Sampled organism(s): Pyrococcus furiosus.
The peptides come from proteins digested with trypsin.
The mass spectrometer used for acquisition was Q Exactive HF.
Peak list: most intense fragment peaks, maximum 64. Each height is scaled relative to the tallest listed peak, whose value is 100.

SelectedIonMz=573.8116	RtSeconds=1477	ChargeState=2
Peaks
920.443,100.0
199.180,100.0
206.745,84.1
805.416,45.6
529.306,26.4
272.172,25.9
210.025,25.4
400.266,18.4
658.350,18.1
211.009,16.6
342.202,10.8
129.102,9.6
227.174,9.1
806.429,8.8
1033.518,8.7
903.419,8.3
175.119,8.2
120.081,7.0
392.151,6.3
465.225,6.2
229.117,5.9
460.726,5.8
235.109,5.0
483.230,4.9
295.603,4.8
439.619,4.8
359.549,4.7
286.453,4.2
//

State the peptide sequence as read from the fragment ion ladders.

Precursor m/z 573.8116, charge 2+, neutral mass 1145.609 Da.

y-ion series, C-terminus onward, starting at 19.018 (water plus a proton):
y1 175.119: +156.101 = R
y2 272.172: +97.053 = P
y3 400.266: +128.094 = K
y4 529.306: +129.040 = E
y5 658.350: +129.044 = E
y6 805.416: +147.066 = F
y7 920.443: +115.027 = D
y8 1033.518: +113.075 = L/I
From the final y ion to the whole peptide (MH+): 113.10 = L/I

b ladder from the N-terminus, baseline proton = 1.007:
b2 227.174: +226.167 = maybe L/I + L/I
b3 342.202: +115.028 = D

Spectrum assigned to IIDFEEKPR (calc. 1145.608 Da). The masses do not tell L from I, so that choice is not read from the ladders.

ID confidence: 99%
Peak annotations: {"175.119": "y_1 +R", "272.172": "y_2 +P", "400.266": "y_3 +K", "529.306": "y_4 +E", "658.350": "y_5 +E", "805.416": "y_6 +F", "920.443": "y_7 +D", "460.726": "y_7 2+", "1033.518": "y_8 +I", "227.174": "b_2 +II", "342.202": "b_3 +D", "903.419": "y_7-NH3", "199.180": "a_2", "229.117": "ID internal", "120.081": "imm F"}